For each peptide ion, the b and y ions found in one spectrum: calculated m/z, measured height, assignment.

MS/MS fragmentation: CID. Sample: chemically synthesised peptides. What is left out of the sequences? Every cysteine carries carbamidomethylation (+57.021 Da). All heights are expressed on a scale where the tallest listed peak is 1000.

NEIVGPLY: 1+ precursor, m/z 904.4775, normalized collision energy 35
- 295.165	30 = y2
- 357.177	200 = b3
- 392.218	430 = y3
- 449.239	1000 = y4
- 456.245	130 = b4
- 513.267	140 = b5
- 548.308	930 = y5
- 610.320	40 = b6
- 661.392	350 = y6
- 723.404	750 = b7
- 790.435	30 = y7

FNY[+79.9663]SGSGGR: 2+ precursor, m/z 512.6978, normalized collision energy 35
- 175.119	20 = y1
- 217.111	100 = y5²⁺
- 232.140	30 = y2
- 262.119	300 = b2
- 289.162	130 = y3
- 376.194	110 = y4
- 433.215	330 = y5
- 439.164	260 = y8²⁺
- 505.148	520 = b3
- 520.247	550 = y6
- 592.180	110 = b4
- 649.202	30 = b5
- 736.234	20 = b6
- 763.277	1000 = y7
- 877.320	130 = y8

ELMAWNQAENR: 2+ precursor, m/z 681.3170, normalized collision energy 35
- 243.134	100 = b2
- 289.162	140 = y2
- 374.174	100 = b3
- 418.204	200 = y3
- 445.212	100 = b4
- 459.215	80 = y7²⁺
- 489.242	320 = y4
- 494.733	100 = y8²⁺
- 560.254	450 = y9²⁺
- 616.796	30 = y10²⁺
- 617.300	240 = y5
- 631.291	190 = b5
- 731.343	1000 = y6
- 745.334	40 = b6
- 873.392	70 = b7
- 917.422	740 = y7
- 944.429	60 = b8
- 988.460	470 = y8
- 1073.472	60 = b9
- 1119.500	110 = y9
- 1187.515	30 = b10

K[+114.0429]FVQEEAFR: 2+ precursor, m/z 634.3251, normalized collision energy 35
- 322.187	100 = y2
- 390.214	250 = b2
- 393.224	170 = y3
- 489.282	540 = b3
- 522.267	230 = y4
- 617.341	210 = b4
- 651.310	290 = y5
- 746.383	90 = b5
- 779.368	720 = y6
- 875.426	80 = b6
- 878.437	1000 = y7
- 946.463	60 = b7
- 1025.505	130 = y8
- 1093.531	70 = b8

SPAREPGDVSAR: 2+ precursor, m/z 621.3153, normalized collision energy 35
- 256.129	20 = b3
- 333.188	20 = y3
- 412.230	70 = b4
- 415.704	30 = y8²⁺
- 432.257	1000 = y4
- 455.225	10 = b9²⁺
- 493.754	50 = y9²⁺
- 498.741	20 = b10²⁺
- 529.273	80 = y10²⁺
- 541.273	140 = b5
- 547.283	20 = y5
- 577.799	10 = y11²⁺
- 604.305	60 = y6
- 695.347	10 = b7
- 701.358	330 = y7
- 810.374	950 = b8
- 830.400	90 = y8
- 909.442	40 = b9
- 996.474	20 = b10
- 1067.512	70 = b11

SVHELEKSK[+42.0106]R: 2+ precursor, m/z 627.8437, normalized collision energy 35
- 324.167	90 = b3
- 345.224	20 = y2
- 432.257	170 = y3
- 453.209	170 = b4
- 466.264	30 = y7²⁺
- 534.793	1000 = y8²⁺
- 560.352	210 = y4
- 566.293	100 = b5
- 584.328	50 = y9²⁺
- 689.394	210 = y5
- 695.336	150 = b6
- 802.478	320 = y6
- 823.431	50 = b7
- 910.463	20 = b8
- 931.521	240 = y7
- 1068.580	30 = y8
- 1080.568	20 = b9

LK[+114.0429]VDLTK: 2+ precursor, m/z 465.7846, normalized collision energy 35
- 147.113	60 = y1
- 248.160	90 = y2
- 342.208	20 = b5²⁺
- 356.229	200 = b2
- 361.245	310 = y3
- 409.243	250 = y6²⁺
- 455.298	60 = b3
- 476.271	140 = y4
- 570.325	190 = b4
- 575.340	1000 = y5
- 683.409	70 = b5
- 784.456	130 = b6
- 817.478	120 = y6

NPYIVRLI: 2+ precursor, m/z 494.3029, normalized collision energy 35
- 212.103	110 = b2
- 245.186	70 = y2
- 250.681	10 = y4²⁺
- 372.214	110 = b6²⁺
- 375.166	340 = b3
- 388.755	350 = y6²⁺
- 401.287	300 = y3
- 428.756	270 = b7²⁺
- 437.281	820 = y7²⁺
- 500.355	1000 = y4
- 587.319	60 = b5
- 613.440	650 = y5
- 743.420	110 = b6
- 776.503	310 = y6
- 856.504	80 = b7

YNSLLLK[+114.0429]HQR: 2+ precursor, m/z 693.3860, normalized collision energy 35
- 278.114	160 = b2
- 303.178	250 = y2
- 365.146	100 = b3
- 398.233	40 = y5²⁺
- 440.236	650 = y3
- 454.775	120 = y6²⁺
- 478.230	70 = b4
- 511.317	190 = y7²⁺
- 542.301	20 = b8²⁺
- 554.833	670 = y8²⁺
- 591.314	80 = b5
- 606.330	20 = b9²⁺
- 611.854	230 = y9²⁺
- 682.374	730 = y4
- 704.398	30 = b6
- 795.458	1000 = y5
- 908.542	660 = y6
- 946.536	240 = b7
- 1021.627	120 = y7
- 1083.595	250 = b8
- 1108.659	170 = y8
- 1211.653	130 = b9